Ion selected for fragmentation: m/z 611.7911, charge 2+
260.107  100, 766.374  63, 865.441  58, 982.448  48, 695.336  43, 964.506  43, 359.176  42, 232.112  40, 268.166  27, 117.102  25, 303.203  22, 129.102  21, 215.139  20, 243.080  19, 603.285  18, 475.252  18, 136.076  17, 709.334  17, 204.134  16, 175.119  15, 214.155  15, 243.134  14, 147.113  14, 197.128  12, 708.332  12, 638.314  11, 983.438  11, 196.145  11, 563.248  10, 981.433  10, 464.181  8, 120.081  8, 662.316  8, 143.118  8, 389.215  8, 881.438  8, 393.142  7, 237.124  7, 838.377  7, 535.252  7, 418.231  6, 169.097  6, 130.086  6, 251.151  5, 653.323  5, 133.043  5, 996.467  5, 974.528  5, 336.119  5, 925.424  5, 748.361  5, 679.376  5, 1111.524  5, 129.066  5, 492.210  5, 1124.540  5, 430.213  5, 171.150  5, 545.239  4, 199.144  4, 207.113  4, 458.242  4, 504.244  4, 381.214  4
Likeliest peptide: QIGSEGFN(deam)VDR
ID confidence: 60%
Other possibilities: GMAVADPSSPYK (confidence 10%); anything else (confidence 30%)
Marked peaks, assuming the first: imm(F) at 120.08, y1 at 175.12, a2 at 214.16, y3 at 389.22, y4 at 504.24, prec-NH3(2+) at 603.29, y6 at 708.33, y9 at 981.43

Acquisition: The digestion used trypsin. Recorded on Orbitrap Fusion Lumos.